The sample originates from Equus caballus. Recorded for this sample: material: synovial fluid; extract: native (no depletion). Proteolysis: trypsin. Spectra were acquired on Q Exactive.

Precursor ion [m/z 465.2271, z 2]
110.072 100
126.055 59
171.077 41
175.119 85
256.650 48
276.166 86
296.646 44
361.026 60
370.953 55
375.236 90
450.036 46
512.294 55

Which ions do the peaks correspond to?
110.072 = Imm-H; 375.236 = y3+; 276.166 = y2+; 175.119 = y1+; 512.294 = y4+; 256.650 = y4++

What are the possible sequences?
ESSNHVTR
Confidence: 99%

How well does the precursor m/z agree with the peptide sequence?
The theoretical m/z is 465.2254, which gives an error of +3.6 ppm.

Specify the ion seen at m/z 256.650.
The annotation at m/z 256.650 is y4++, which stands for the last 4 residues (HVTR), charge 2+.